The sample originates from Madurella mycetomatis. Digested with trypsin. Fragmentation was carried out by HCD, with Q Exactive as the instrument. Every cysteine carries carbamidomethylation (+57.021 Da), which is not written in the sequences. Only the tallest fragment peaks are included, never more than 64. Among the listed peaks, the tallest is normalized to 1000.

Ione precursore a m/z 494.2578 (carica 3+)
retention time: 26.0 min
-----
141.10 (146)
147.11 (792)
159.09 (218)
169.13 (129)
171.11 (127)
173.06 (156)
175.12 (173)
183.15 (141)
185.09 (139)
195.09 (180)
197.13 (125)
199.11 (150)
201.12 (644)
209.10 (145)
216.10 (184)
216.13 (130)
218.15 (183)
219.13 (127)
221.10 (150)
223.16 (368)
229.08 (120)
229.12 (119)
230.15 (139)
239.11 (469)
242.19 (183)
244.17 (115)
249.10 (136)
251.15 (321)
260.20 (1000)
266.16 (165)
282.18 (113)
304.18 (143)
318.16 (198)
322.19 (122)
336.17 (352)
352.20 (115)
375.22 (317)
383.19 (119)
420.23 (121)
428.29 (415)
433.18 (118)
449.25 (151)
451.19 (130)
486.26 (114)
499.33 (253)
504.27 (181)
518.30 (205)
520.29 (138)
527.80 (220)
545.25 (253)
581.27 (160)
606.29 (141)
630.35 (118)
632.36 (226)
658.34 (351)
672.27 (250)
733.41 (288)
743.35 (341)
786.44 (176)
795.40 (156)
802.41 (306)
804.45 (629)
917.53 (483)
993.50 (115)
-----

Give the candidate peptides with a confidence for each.
(+42.01)-ADPTHIATKEDLK 99%

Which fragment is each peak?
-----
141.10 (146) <?>
147.11 (792) <y1>
159.09 (218) <?>
169.13 (129) <?>
171.11 (127) <?>
173.06 (156) <?>
175.12 (173) <?>
183.15 (141) <?>
185.09 (139) <?>
195.09 (180) <?>
197.13 (125) <?>
199.11 (150) <?>
201.12 (644) <?>
209.10 (145) <?>
216.10 (184) <?>
216.13 (130) <?>
218.15 (183) <?>
219.13 (127) <?>
221.10 (150) <?>
223.16 (368) <?>
229.08 (120) <b2>
229.12 (119) <?>
230.15 (139) <?>
239.11 (469) <?>
242.19 (183) <y2-H2O>
244.17 (115) <?>
249.10 (136) <?>
251.15 (321) <?>
260.20 (1000) <y2>
266.16 (165) <?>
282.18 (113) <?>
304.18 (143) <?>
318.16 (198) <PTH-H2O internal>
322.19 (122) <HIA internal>
336.17 (352) <PTH internal>
352.20 (115) <THI internal>
375.22 (317) <y3>
383.19 (119) <?>
420.23 (121) <?>
428.29 (415) <?>
433.18 (118) <?>
449.25 (151) <PTHI internal>
451.19 (130) <DPTH internal>
486.26 (114) <y4-H2O>
499.33 (253) <?>
504.27 (181) <y4>
518.30 (205) <?>
520.29 (138) <PTHIA internal>
527.80 (220) <y9++>
545.25 (253) <?>
581.27 (160) <?>
606.29 (141) <?>
630.35 (118) <?>
632.36 (226) <y5>
658.34 (351) <?>
672.27 (250) <?>
733.41 (288) <y6>
743.35 (341) <?>
786.44 (176) <y7-H2O>
795.40 (156) <?>
802.41 (306) <?>
804.45 (629) <y7>
917.53 (483) <y8>
993.50 (115) <?>
-----

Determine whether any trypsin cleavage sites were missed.
Yes: after K9 (1 in all).

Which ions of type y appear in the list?
y1, y2, y3, y4, y5, y6, y7, y8 and y9.

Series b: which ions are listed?
b2.

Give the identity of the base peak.
You are looking at y2 at m/z 260.20, which corresponds to the last 2 residues (LK), charge 1+.